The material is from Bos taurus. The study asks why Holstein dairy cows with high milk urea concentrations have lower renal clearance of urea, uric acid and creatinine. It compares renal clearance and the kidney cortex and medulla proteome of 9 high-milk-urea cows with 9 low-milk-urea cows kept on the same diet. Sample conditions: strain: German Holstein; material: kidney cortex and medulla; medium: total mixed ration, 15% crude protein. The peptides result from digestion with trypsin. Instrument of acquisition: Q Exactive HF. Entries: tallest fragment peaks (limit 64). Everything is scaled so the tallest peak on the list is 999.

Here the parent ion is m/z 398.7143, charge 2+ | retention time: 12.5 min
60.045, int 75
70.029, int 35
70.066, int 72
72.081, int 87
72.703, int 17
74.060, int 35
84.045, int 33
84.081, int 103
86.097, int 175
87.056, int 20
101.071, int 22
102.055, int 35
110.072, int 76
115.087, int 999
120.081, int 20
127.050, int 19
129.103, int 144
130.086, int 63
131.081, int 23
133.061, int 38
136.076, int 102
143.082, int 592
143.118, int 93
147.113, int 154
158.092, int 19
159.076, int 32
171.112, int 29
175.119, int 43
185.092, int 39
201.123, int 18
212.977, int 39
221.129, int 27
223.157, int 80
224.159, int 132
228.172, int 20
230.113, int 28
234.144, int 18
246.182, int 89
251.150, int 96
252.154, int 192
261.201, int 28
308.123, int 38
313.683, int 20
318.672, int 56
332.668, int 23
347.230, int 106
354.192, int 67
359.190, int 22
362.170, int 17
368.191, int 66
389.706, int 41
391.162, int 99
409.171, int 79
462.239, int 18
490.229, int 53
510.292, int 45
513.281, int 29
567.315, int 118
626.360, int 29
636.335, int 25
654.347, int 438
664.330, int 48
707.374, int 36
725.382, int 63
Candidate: AASGYTVK
Confidence: firm, 99%
Modifications: none
Calculated monoisotopic mass: 795.4127 Da
Mass error: +1.7 ppm
Explained intensity: 67%
Taxon: Bos taurus
Stretches of unproven order: none
Marked peaks:
60.045  Imm-S
72.081  Imm-V
74.060  Imm-T
84.081  Imm-K-NH3
115.087  a2
129.103  y1-H2O
130.086  y1-NH3
131.081  internal AS-CO
136.076  Imm-Y
143.082  b2
147.113  y1
159.076  internal AS
201.123  internal TV
228.172  y2-H2O
230.113  b3
246.182  y2
308.123  internal SGY
318.672  y6-H2O++
347.230  y3
354.192  y7-H2O++
389.706  prec-H2O++
409.171  internal SGYT
510.292  y4
567.315  y5
636.335  y6-H2O
654.347  y6
707.374  y7-H2O
725.382  y7